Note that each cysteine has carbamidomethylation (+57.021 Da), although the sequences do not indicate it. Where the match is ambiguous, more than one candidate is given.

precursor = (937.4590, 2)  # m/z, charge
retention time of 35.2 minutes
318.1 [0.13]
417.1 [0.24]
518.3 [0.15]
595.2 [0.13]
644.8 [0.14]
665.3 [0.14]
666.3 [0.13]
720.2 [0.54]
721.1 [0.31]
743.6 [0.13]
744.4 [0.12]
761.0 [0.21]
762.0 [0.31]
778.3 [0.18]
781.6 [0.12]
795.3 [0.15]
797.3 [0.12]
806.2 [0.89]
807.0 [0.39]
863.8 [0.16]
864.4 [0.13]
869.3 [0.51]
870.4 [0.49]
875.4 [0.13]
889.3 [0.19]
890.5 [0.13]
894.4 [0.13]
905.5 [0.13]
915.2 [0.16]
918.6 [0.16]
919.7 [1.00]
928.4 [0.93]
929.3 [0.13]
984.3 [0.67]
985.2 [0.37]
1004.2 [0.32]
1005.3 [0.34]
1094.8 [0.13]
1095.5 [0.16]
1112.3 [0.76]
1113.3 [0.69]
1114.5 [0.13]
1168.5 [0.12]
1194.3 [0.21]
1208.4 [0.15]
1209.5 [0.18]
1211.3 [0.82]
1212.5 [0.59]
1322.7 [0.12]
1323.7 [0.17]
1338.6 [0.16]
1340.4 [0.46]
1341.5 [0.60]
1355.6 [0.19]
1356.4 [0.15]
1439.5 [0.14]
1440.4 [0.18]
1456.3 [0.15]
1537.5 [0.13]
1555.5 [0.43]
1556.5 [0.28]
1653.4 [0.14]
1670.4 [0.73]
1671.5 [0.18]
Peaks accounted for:
| m/z | ion |
|---|---|
| 318.1 | y(3) +NGK |
| 417.1 | y(4) +V |
| 665.3 | y(6) +FT |
| 869.3 | y(8) +GF |
| 984.3 | y(9) +D |
| 1112.3 | y(10) +K |
| 1211.3 | y(11) +V |
| 1340.4 | y(12) +E |
| 1439.5 | y(13) +V |
| 720.2 | y(13)^2 |
| 806.2 | y(15)^2 +GD |
| 863.8 | y(16)^2 +N[+0.9840] |
| 762.0 | b(7) |
| 1005.3 | b(9) +KD |
| 1209.5 | b(11) +GF |
| 1670.4 | b(15) |
| 1194.3 | y(11)-17 |
| 1537.5 | y(14)-17 |
| 797.3 | y(15)-18^2 |
| 1440.4 | b(13)-17 |
| 1653.4 | b(15)-17 |
| 928.4 | parent-18^2 |
| 985.2 | y(9) 13C |
| 1212.5 | y(11) 13C |
| 1671.5 | b(15) 13C |
Leading candidate: FN[+0.9840]GDVEVKDGFFTVNGK (fair)

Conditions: Sampled organism(s): Trichococcus patagoniensis. Sample conditions: strain: DSM 18806T; material: cells; treatment: growth at 0 °C; extract: French press lysate, in-gel tryptic digest; fraction: gel slice c. Enzyme used for proteolysis: trypsin. Spectra were recorded on LTQ Orbitrap using CID fragmentation. Fragment tolerance: 0.5 m/z.